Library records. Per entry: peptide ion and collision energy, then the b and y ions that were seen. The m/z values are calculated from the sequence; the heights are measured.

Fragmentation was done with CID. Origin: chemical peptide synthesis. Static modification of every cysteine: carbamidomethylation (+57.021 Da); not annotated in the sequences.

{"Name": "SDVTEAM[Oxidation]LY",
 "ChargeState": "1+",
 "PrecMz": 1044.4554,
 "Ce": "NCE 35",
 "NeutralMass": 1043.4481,
 "peak_list": {"442.201": [9.0, "y3"],"513.238": [8.0, "y4"],"532.225": [3.0, "b5"],"603.262": [8.0, "b6"],"642.280": [3.0, "y5"],"743.328": [9.0, "y6"],"750.297": [33.0, "b7"],"842.396": [4.0, "y7"],"863.382": [100.0, "b8"]}}

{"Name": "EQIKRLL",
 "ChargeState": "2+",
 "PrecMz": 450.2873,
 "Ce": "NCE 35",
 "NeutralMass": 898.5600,
 "peak_list": {"258.108": [25.0, "b2"],"321.737": [25.0, "y5(2+)"],"384.740": [100.0, "b6(2+)"],"385.766": [25.0, "y6(2+)"],"401.287": [62.5, "y3"],"529.382": [75.0, "y4"],"642.466": [75.0, "y5"]}}

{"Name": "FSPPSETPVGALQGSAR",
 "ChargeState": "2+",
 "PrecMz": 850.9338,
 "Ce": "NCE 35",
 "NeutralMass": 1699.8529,
 "peak_list": {"645.288": [1.0, "b6"],"733.884": [100.0, "y15(2+)"],"746.336": [3.0, "b7"],"759.411": [2.0, "y8"],"777.400": [2.0, "y16(2+)"],"955.532": [6.0, "y10"],"1056.580": [3.0, "y11"],"1369.707": [2.0, "y14"]}}

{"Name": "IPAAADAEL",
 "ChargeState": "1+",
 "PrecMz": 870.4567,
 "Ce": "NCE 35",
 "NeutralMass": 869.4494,
 "peak_list": {"282.181": [3.0, "b3"],"353.218": [4.0, "b4"],"424.255": [7.0, "b5"],"518.246": [1.0, "y5"],"539.282": [23.0, "b6"],"589.283": [4.0, "y6"],"610.320": [28.0, "b7"],"660.320": [5.0, "y7"],"739.362": [100.0, "b8"],"757.373": [22.0, "y8"]}}

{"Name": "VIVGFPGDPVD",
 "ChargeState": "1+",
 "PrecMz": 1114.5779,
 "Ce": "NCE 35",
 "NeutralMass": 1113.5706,
 "peak_list": {"330.166": [2.0, "y3"],"445.193": [2.0, "y4"],"516.318": [17.0, "b5"],"599.267": [100.0, "y6"],"613.371": [3.0, "b6"],"670.392": [4.0, "b7"],"746.336": [11.0, "y7"],"785.419": [58.0, "b8"],"803.357": [28.0, "y8"],"882.472": [4.0, "b9"],"902.425": [21.0, "y9"],"981.540": [46.0, "b10"]}}